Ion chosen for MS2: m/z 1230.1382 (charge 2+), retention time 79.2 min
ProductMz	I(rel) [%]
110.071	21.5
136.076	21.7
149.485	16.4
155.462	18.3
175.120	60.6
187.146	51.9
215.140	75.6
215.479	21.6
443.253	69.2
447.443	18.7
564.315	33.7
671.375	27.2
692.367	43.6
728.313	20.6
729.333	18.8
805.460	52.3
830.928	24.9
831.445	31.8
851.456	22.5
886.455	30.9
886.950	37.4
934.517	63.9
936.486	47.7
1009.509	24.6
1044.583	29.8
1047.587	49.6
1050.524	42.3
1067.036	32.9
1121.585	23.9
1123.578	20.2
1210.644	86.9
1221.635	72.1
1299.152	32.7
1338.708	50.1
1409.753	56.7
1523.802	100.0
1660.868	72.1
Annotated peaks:
m/z 175.120: y1
m/z 564.315: y4
m/z 692.367: y5
m/z 805.460: y6
m/z 934.517: y7
m/z 1047.587: y8
m/z 1210.644: y9
m/z 1338.708: y10
m/z 1409.753: y11
m/z 1523.802: y12
m/z 1660.868: y13
m/z 830.928: y13(2+)
m/z 215.140: b2
m/z 443.253: b4
m/z 936.486: b8
m/z 1050.524: b9
m/z 886.455: y14-NH3(2+)
m/z 187.146: a2
m/z 1221.635: precursor-NH3(2+)
m/z 110.071: immonium H
m/z 136.076: immonium Y
m/z 886.950: y14-NH3(2+) isotope
Sequence: TLLDIDQHNAQYLELQEFIR (prob. 99%)
Mods: none
Molecular formula: C110H171N29O35
Precursor error: +5.1 ppm
Matched intensity: 76%
Bonds covered: 13 of 19
From protein: Small ribosomal subunit protein mS27 (MRP13, P12686)
Protein positions: 283-302
Order not fixed by the main ion series: T1-L2, L3-D4, I5-Q7, E17-I19

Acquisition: organism=Saccharomyces cerevisiae. Conditions of this sample: material: mitochondria; genotype: wild type; method: Orbitrap Exploris 480, DDA positive mode. The proteins were cleaved with trypsin. Frag. method: HCD.